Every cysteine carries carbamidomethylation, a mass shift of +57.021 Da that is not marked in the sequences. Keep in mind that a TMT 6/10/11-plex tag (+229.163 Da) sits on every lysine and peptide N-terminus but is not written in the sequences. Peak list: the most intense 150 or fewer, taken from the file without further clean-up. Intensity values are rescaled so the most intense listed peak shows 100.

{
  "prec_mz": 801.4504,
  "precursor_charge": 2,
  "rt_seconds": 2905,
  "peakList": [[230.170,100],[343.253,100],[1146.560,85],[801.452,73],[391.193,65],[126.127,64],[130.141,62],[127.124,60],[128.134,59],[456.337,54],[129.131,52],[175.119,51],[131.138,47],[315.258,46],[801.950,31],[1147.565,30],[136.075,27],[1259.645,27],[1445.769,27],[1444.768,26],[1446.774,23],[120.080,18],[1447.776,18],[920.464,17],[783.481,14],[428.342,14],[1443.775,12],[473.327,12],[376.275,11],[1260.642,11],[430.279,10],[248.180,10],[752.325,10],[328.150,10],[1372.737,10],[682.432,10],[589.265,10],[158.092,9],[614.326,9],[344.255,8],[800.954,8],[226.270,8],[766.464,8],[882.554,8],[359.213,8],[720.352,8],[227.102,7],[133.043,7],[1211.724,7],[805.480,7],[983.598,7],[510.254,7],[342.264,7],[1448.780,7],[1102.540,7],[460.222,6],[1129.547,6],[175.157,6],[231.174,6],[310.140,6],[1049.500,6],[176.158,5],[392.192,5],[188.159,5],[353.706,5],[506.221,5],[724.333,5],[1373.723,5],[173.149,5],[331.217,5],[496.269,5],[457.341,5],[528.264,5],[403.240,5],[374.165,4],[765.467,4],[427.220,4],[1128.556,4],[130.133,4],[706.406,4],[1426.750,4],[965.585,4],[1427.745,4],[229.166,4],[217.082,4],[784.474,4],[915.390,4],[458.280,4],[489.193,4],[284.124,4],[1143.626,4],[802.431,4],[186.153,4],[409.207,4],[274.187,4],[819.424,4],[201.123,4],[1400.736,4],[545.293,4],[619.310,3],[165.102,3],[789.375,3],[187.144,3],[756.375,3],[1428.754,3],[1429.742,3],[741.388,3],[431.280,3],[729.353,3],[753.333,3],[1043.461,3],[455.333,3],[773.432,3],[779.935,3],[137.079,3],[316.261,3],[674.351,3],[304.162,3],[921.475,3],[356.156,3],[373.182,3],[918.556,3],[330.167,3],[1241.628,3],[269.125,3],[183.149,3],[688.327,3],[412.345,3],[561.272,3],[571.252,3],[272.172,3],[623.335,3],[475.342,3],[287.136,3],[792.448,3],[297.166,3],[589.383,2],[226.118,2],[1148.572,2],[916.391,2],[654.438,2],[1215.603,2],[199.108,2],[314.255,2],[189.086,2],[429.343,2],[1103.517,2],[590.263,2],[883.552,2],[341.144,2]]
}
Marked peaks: y1 +R = 175.119, y2 +E = 304.162, y3 +S = 391.193, y4 +D = 506.221, y5 +I = 619.310, y6 +T = 720.352, y7 +V = 819.424, y8 +T = 920.464, y9 +E = 1049.500, y10 +P = 1146.560, y11 +L = 1259.645, b1 +L = 343.253, b2 +L = 456.337, b4 +PE = 682.432, b5 +T = 783.481, b6 +V = 882.554, b7 +T = 983.598, y1-NH3 = 158.092, y2-NH3 = 287.136, y3-H2O = 373.182, y3-NH3 = 374.165, y4-NH3 = 489.193, y10-H2O = 1128.556, y10-NH3 = 1129.547, y11-H2O = 1241.628, b5-H2O = 765.467, b7-H2O = 965.585, a1 = 315.258, a2 = 428.342, a4 = 654.438, precursor-H2O++ = 792.448, precursor++ = 801.452, int(SE-CO) = 189.086, int(PE-CO) = 199.108, int(TV) = 201.123, int(SE) = 217.082, int(PE) = 227.102, int(PET-H2O) = 310.140, int(PET) = 328.150, int(ETV) = 330.167, int(PETV) = 427.220, int(PETVT) = 528.264, intact tag = 230.170, reporter = 126.127, reporter = 127.124, reporter = 128.134, reporter = 129.131, reporter = 130.133, reporter = 130.141, reporter = 131.138, intact tag 13C = 231.174, a1 13C = 316.261, b1 13C = 344.255, a2 13C = 429.343, b2 13C = 457.341, precursor++ 13C = 801.950, b6 13C = 883.552, y8 13C = 921.475, y10 13C = 1147.565, y10 13C2 = 1148.572, y11 13C = 1260.642
First choice: LLPETVTIDSER (secure, 99%)
Calculated monoisotopic mass: 1600.8875 Da
Mass error: -0.8 ppm
Explained intensity: 70%
Cleavages seen: 11 of 11
Precursor neutral mass: 1600.886 Da

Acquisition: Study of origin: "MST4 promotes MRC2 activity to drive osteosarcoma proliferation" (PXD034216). Species of origin: Homo sapiens. Experimental condition: strain: SaOS-2; material: osteosarcoma cells; tmt mix: MST4 overexpression and empty vector control, three replicates each. Proteolysis was carried out with trypsin. Tandem mass spectra were obtained on Orbitrap Fusion by means of HCD fragmentation.